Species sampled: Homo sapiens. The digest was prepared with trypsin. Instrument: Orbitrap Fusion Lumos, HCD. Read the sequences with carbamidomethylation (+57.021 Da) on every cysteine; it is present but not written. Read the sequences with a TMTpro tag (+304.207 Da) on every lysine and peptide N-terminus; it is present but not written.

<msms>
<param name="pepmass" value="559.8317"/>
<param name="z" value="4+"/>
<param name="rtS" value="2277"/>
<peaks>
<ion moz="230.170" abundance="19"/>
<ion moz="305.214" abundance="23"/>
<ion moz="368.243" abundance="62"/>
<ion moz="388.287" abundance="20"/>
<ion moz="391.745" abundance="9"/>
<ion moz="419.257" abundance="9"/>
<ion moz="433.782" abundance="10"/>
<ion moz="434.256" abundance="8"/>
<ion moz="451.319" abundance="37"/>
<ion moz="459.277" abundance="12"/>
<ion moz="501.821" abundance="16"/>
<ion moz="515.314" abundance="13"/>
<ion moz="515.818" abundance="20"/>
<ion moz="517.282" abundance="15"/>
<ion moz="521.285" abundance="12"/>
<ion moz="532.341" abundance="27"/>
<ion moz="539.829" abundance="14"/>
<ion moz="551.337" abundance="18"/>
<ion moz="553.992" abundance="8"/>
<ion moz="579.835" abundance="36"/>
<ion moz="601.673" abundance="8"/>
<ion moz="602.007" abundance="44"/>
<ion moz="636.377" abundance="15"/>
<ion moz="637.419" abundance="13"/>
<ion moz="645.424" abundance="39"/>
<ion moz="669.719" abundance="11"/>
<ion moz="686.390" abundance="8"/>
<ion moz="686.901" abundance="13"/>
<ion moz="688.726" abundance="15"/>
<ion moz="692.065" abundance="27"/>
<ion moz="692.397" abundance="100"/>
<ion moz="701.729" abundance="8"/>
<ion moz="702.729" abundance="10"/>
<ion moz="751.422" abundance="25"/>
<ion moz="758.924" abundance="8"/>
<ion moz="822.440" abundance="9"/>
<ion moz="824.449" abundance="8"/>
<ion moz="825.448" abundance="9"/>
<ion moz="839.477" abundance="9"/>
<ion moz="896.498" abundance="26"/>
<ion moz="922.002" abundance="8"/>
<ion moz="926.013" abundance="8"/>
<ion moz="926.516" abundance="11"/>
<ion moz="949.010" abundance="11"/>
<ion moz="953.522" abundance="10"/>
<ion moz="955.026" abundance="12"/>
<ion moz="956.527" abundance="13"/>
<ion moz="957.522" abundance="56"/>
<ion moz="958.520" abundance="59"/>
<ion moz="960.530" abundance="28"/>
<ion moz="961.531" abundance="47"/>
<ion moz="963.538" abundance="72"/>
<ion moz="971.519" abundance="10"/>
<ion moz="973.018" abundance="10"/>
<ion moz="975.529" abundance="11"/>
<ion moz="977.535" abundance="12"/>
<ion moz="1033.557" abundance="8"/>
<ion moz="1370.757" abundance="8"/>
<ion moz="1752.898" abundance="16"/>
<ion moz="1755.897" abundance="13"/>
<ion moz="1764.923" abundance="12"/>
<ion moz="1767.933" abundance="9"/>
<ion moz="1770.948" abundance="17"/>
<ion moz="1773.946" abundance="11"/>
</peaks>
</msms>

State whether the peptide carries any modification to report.
Negative.

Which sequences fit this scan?
EKYEITEQRK, 99%

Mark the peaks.
y1	451.319
y3²⁺	368.243
y6²⁺	539.829
y8	1370.757
b1	434.256
b2²⁺	433.782
b3²⁺	515.314
b4²⁺	579.835
b5²⁺	636.377
b6²⁺	686.901
b7²⁺	751.422
cleaved tag	305.214
Probably mixed in: NIIHGSDSVK, 3+, precursor 560.00. Ions: b2 532.341, y3 637.419, b3 645.424, y5 839.477, y6 896.498, y7 1033.557